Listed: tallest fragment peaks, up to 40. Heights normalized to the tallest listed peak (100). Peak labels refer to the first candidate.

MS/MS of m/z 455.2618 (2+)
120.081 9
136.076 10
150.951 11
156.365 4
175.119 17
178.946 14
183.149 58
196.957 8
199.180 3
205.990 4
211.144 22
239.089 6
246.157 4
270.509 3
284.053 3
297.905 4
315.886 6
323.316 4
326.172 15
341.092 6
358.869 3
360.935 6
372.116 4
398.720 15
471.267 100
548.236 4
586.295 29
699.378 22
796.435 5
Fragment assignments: {"y(1)": 175.119, "a(2)": 183.149, "b(2)": 211.144, "PID internal": 326.172, "y(7)^2": 398.720, "y(4)": 471.267, "y(5)": 586.295, "y(6)": 699.378, "y(7)": 796.435}
Candidate peptides:
- LPIDPAQR, secure
Mods: none | Formula: C40H68N12O12 | Calculated monoisotopic mass: 908.5080 Da | From protein: Uncharacterized protein (PTSG_06173, F2UC59) | Location: 798-805 | Protein's organism: Salpingoeca rosetta

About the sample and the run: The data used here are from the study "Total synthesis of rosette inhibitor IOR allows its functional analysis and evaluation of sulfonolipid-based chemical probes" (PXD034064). The peptides result from digestion with trypsin.